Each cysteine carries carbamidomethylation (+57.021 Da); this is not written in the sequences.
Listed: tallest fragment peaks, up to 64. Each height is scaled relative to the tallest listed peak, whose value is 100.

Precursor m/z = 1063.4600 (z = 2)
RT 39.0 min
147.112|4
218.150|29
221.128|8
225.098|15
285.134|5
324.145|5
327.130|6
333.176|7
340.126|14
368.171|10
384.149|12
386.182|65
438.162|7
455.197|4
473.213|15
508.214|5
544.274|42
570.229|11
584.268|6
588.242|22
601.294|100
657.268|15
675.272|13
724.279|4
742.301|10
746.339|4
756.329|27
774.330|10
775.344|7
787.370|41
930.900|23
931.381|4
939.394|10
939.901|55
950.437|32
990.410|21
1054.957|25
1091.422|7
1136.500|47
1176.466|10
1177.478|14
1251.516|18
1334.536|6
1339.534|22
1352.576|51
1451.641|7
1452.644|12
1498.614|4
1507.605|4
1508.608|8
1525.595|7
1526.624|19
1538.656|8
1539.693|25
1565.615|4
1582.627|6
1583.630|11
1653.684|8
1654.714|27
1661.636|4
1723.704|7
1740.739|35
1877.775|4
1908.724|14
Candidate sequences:
1. TFHSDSVTDGEYWGPNDAK (99%)
Modified residues: none
Formula: C93H128N24O34
Calculated mass: 2124.9025 Da
Error: +1.4 ppm
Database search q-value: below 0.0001
Species: Sordaria macrospora
Fragment annotation: 147.112 y1+, 218.150 y2+, 333.176 y3+, 544.274 y5+, 601.294 y6+, 787.370 y7+, 950.437 y8+, 1136.500 y10+, 1251.516 y11+, 1352.576 y12+, 1451.641 y13+, 1538.656 y14+, 1653.684 y15+, 1740.739 y16+, 1877.775 y17+, 939.394 y17++, 386.182 b3+, 473.213 b4+, 588.242 b5+, 675.272 b6+, 774.330 b7+, 990.410 b9+, 1176.466 b11+, 1339.534 b12+, 1525.595 b13+, 1582.627 b14+, 584.268 y6-NH3+, 1723.704 y16-NH3+, 930.900 y17-NH3++, 368.171 b3-H2O+, 455.197 b4-H2O+, 570.229 b5-H2O+, 657.268 b6-H2O+, 756.329 b7-H2O+, 1507.605 b13-H2O+, 221.128 a2+, 746.339 a7+, 1054.957 prec-NH3++, 225.098 int(HS), 285.134 int(FH), 327.130 int(PND), 340.126 int(HSD), 384.149 int(GPND), 1177.478 b11+ isotope, 1452.644 y13+ isotope

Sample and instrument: The analysed material came from Sordaria macrospora. Sample details: strain: R19027 (wild type); genotype: wild type; genome: PRJNA391581; material: mycelium; time: 7 days; medium: BMM liquid medium; method: trypsin digestion, pH 8. The peptides result from digestion with trypsin.